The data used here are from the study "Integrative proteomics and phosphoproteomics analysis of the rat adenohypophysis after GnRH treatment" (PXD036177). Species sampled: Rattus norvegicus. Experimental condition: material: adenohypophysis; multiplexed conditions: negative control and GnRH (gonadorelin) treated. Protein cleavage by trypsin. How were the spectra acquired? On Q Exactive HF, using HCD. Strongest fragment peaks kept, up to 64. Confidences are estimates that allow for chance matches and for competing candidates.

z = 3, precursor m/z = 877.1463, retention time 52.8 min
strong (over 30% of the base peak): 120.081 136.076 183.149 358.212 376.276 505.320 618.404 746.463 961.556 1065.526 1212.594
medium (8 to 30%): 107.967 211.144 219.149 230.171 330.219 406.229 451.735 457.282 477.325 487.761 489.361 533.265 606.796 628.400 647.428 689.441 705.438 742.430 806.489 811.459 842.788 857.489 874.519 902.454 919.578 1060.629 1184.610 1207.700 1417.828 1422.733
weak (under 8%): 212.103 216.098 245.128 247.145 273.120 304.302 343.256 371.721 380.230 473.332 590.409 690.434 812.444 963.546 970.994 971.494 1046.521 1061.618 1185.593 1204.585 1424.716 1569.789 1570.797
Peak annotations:
m/z 120.081: Imm-F
m/z 136.076: Imm-Y
m/z 183.149: int. PI-CO
m/z 211.144: int. PI
m/z 216.098: int. SQ
m/z 219.149: int. FV-CO
m/z 230.171: cleaved tag
m/z 245.128: int. FP
m/z 247.145: int. FV
m/z 273.120: int. SQG
m/z 343.256: b1
m/z 358.212: int. FPI
m/z 376.276: y1
m/z 457.282: int. PIFV
m/z 505.320: y2
m/z 618.404: y3
m/z 689.441: y4
m/z 742.430: b5
m/z 746.463: y5
m/z 857.489: y6-NH3
m/z 874.519: y6
m/z 902.454: b6
m/z 961.556: y7
m/z 1060.629: y8
m/z 1065.526: b7
m/z 1207.700: y9
m/z 1212.594: b8
m/z 1417.828: y11
m/z 1422.733: b10
m/z 1569.789: b11
m/z 1570.797: b11 isotope
Candidates, best first:
1. [TMT6plex]-LGVENC[Carbamidomethyl]YFPIFVSQGALEK[TMT6plex] (confidence 0.99)
Modifications: a TMT 6/10/11-plex tag on the N-terminus, carbamidomethylation on C6 and a TMT 6/10/11-plex tag on K19 | Error: +5.4 ppm | Matched intensity: 75% | Backbone bonds with an ion: 14 of 18 | Measured neutral mass: 2628.417 Da | Order not shown by the fragments: G2-N5, P9-I10